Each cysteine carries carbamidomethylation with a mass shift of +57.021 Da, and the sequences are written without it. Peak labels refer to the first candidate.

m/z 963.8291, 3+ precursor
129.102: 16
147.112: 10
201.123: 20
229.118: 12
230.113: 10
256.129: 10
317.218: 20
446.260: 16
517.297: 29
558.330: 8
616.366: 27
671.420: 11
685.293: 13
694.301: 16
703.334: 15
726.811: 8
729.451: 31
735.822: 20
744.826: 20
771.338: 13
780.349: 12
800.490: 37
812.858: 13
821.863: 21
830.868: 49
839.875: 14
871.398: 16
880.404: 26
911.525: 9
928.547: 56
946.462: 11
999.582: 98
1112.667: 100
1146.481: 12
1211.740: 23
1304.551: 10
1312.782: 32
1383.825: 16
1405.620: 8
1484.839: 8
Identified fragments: y_11 at 1112.667 | y_10 at 999.582 | y_9 at 928.547 | b_18-H2O 2+ at 830.868 | y_8 at 800.490 | y_13 at 1312.782 | y_7 at 729.451 | y_5 at 517.297 | y_6 at 616.366 | b_19-H2O 2+ at 880.404 | y_12 at 1211.740 | y_3 at 317.218 | b_16-H2O 2+ at 744.826 | a_2 at 201.123 | y_1-H2O at 129.102 | y_4 at 446.260 | b_15-H2O 2+ at 694.301 | y_14 at 1383.825 | b_18 2+ at 839.875 | b_17-H2O 2+ at 780.349 | b_2 at 229.118 | b_12 at 1146.481 | y_1 at 147.112 | b_14 at 1304.551 | y_9-NH3 at 911.525 | b_15 at 1405.620
Match: EVASKTGDDAGDGTTTATVLAQAIVAEGLK (confidence 99%)
Precursor mass error: +1.4 ppm; Explained intensity: 80%; Neutral mass: 2888.465 Da; Order not shown by the fragments: E1-V2, A3-D12, G13-T14, G28-L29

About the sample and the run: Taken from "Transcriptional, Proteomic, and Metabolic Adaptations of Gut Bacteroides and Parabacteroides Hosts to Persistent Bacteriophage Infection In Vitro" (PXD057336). Enzyme: trypsin. These are HCD spectra acquired on Orbitrap Exploris 480.